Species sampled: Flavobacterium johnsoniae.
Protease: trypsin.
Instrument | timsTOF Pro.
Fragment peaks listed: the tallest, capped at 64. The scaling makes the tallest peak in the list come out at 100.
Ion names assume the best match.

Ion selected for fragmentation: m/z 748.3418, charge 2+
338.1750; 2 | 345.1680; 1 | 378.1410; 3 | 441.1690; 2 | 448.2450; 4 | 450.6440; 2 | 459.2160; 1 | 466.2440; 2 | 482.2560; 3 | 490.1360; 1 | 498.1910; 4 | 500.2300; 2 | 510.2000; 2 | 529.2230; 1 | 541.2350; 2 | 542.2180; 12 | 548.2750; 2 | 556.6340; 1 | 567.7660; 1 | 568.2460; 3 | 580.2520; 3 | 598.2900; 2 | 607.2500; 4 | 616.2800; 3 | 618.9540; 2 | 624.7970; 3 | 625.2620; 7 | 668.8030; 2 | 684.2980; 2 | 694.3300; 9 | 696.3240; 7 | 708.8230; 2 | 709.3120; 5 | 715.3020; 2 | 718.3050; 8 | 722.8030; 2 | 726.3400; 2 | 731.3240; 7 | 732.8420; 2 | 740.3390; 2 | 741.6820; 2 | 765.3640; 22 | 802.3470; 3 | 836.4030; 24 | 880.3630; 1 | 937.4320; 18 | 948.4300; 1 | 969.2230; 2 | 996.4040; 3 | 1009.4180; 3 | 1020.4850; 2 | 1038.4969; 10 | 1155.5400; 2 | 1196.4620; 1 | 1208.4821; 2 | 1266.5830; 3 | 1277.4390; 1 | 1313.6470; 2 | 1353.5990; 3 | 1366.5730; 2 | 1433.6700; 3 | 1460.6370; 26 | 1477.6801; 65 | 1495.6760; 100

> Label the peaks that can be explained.
441.1690  b4-NH3
466.2440  y3
541.2350  b5-H2O
542.2180  b5-NH3
567.7660  y10-H2O(2+)
624.7970  y11-H2O(2+)
694.3300  y5
731.3240  b7
765.3640  y6
836.4030  y7
937.4320  y8
1020.4850  y9-H2O
1038.4969  y9
1266.5830  y11

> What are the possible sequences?
QTNNTTAANNQYR - very strong, 99%

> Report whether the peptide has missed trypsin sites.
None.

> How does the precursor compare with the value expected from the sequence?
The theoretical m/z is 748.3478, which gives an error of -8.1 ppm.

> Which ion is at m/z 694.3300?
At m/z 694.3300 the ion is y5, which denotes the last 5 residues (NNQYR), charge 1+.